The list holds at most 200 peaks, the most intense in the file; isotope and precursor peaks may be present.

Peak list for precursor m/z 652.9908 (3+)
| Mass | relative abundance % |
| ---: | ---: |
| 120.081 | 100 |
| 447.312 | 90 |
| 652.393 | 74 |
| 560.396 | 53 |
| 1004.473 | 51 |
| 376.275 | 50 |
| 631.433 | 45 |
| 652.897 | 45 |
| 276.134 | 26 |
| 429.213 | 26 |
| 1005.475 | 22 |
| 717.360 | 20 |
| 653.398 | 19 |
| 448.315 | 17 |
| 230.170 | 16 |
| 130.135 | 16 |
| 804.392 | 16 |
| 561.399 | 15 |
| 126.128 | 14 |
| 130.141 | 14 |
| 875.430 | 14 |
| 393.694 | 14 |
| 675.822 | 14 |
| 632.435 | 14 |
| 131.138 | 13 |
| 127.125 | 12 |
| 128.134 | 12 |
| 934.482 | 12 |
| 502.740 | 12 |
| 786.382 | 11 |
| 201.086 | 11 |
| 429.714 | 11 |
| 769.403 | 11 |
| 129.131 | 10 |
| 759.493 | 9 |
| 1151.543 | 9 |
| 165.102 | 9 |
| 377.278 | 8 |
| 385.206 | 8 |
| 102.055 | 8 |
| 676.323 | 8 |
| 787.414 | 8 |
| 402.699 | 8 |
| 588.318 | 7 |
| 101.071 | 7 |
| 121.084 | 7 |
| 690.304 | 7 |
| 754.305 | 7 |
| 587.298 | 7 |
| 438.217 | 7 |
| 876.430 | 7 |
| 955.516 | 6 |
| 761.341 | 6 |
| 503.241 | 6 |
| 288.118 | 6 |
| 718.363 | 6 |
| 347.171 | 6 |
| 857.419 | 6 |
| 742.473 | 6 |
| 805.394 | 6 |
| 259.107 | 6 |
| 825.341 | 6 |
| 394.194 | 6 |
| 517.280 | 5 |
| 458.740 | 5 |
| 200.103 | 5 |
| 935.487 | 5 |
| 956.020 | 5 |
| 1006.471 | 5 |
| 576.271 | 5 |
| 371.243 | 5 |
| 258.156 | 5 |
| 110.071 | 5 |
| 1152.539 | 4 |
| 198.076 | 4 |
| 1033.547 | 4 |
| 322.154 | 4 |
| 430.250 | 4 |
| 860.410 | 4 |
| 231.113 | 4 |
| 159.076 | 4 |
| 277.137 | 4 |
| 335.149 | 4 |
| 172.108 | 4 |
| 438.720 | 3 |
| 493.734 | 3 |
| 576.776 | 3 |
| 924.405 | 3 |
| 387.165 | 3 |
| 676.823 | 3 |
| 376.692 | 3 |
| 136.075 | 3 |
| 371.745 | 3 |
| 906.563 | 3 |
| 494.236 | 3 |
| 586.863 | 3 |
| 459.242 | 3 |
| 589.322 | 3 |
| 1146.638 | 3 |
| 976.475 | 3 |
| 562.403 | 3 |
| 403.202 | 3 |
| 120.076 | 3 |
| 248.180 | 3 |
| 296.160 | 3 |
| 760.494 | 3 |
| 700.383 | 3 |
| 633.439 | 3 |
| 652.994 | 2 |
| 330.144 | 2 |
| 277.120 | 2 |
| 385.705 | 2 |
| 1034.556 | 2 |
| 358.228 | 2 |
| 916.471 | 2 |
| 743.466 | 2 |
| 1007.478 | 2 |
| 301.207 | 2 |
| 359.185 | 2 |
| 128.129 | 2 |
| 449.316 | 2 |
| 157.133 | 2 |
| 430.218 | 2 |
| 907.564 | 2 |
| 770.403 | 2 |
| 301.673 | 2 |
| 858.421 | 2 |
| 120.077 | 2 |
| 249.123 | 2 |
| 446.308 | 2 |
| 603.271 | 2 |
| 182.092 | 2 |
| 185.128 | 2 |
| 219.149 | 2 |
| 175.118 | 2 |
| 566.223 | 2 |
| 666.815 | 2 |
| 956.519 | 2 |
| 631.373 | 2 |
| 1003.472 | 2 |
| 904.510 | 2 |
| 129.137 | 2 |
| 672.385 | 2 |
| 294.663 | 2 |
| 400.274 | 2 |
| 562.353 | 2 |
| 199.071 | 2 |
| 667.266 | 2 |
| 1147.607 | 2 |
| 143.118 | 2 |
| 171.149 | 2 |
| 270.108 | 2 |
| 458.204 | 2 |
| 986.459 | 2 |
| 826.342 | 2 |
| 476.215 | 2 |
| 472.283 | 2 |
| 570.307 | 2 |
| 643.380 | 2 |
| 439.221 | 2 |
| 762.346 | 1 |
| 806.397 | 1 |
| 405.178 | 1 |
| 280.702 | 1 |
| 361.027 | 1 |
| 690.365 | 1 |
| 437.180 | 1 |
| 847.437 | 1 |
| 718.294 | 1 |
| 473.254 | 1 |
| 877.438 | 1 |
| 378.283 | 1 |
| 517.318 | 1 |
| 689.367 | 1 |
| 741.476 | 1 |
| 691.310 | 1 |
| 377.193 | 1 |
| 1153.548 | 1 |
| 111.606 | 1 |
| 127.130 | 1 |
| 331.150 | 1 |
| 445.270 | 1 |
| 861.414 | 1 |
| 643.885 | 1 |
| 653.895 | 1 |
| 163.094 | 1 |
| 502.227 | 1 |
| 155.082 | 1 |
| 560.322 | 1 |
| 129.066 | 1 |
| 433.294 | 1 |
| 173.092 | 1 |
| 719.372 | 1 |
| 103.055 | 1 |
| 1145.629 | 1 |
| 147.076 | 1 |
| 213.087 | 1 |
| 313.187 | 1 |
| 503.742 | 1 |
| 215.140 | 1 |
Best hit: [TMT6plex]-QDNISFVVASTEDM[Oxidation]R
Est. probability: 99%
Also possible: none
Mods: a TMT 6/10/11-plex tag on the N-terminus and oxidation on M14
Share of listed intensity explained: 25%
Backbone bonds with an ion: 14 of 14
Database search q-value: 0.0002
Order not fixed by the main ion series: none
Peaks accounted for:
  175.12 y1 +R
  322.15 y2 +M[Oxidation]
  437.18 y3 +D
  566.22 y4 +E
  667.27 y5 +T
  754.31 y6 +S
  825.34 y7 +A
  924.41 y8 +V
  358.23 b1 +[TMT6plex]-Q
  473.25 b2 +D
  587.30 b3 +N
  700.38 b4 +I
  787.41 b5 +S
  934.48 b6 +F
  1033.55 b7 +V
  258.16 y2-64
  502.23 y4-64
  603.27 y5-64
  690.30 y6-64
  761.34 y7-64
  860.41 y8-64
  769.40 b5-18
  916.47 b6-18
  672.39 a4
  101.07 immonium Q
  102.06 immonium E
  120.08 immonium F
  230.17 whole tag
  126.13 reporter ion
  127.13 reporter ion
  127.13 reporter ion
  128.13 reporter ion
  128.13 reporter ion
  129.13 reporter ion
  129.14 reporter ion
  130.14 reporter ion
  130.14 reporter ion
  131.14 reporter ion
  121.08 immonium F iso1
  691.31 y6-64 iso1
  762.35 y7-64 iso1
  770.40 b5-18 iso1
  826.34 y7 iso1
  861.41 y8-64 iso1
  935.49 b6 iso1
  1034.56 b7 iso1

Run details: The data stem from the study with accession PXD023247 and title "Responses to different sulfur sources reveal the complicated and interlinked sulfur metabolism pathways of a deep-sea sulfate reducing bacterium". Sample origin: Oceanidesulfovibrio marinus. Sample conditions: run type: fraction series; strain: CS1; material: cells. Proteolysis: trypsin. Acquired on Q Exactive Plus with HCD.